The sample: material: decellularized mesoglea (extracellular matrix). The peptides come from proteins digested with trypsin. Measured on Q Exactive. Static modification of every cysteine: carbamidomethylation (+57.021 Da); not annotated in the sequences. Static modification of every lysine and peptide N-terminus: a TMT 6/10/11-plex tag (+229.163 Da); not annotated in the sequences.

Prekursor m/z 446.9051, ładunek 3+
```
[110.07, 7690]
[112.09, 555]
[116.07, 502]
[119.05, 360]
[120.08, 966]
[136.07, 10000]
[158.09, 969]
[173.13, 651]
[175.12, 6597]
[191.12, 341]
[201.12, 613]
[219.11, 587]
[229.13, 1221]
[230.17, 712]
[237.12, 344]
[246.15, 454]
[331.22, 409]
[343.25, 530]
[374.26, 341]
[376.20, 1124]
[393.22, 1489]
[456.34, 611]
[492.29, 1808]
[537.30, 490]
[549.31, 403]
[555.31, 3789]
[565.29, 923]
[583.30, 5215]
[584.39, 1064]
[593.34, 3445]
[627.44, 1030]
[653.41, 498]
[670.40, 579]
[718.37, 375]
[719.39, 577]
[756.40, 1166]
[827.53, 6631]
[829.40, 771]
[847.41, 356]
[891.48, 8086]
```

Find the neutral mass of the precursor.
By the relation M = (m/z − 1.00728) × 3, M is 1337.693 Da.

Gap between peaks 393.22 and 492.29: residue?
Difference 99.07, in line with valine (V) (residue mass 99.07).

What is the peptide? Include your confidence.
TDHYTVFAR (99%)

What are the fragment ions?
110.07 immonium H, 112.09 immonium R-NH3, 120.08 immonium F, 136.07 immonium Y, 158.09 y(1)-NH3, 173.13 internal TV-CO, 175.12 y(1), 191.12 internal FA-CO, 201.12 internal TV, 219.11 internal FA, 229.13 y(2)-NH3, 230.17 cleaved tag, 246.15 y(2), 331.22 b(1), 376.20 y(3)-NH3, 393.22 y(3), 492.29 y(4), 555.31 a(3), 565.29 b(3)-H2O, 583.30 b(3), 593.34 y(5), 756.40 y(6), 829.40 b(5)-H2O, 847.41 b(5)